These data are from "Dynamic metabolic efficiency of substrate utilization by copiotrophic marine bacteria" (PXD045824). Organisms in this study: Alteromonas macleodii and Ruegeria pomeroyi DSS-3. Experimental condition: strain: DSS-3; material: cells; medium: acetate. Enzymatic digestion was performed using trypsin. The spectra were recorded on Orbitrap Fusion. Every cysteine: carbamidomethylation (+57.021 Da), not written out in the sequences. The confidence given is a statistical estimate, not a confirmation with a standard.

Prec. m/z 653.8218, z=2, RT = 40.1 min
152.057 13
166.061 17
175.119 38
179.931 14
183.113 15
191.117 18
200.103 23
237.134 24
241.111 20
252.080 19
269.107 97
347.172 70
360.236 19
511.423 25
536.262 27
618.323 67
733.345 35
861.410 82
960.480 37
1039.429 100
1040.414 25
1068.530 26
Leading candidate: FAQVQDEEGKR
Chance of being right: 99%
Other contenders: n/a
PTMs: none | Chemical formula: C55H87N17O20 | Theoretical neutral mass: 1305.6313 Da | Precursor mass error: -1.7 ppm | Bonds covered: 6 of 10 | Source protein: Oxidoreductase, short chain dehydrogenase/reductase family (SPO1965, Q5LS05) | Protein positions: 271-281 | Organism: Ruegeria pomeroyi | Order not fixed by the main ion series: F1-Q3, G9-K10
Assigned peaks: 175.119 y1 | 191.117 a2 | 200.103 AQ internal | 347.172 b3 | 360.236 y3 | 536.262 y9-NH3^2+ | 618.323 y5 | 733.345 y6 | 861.410 y7 | 960.480 y8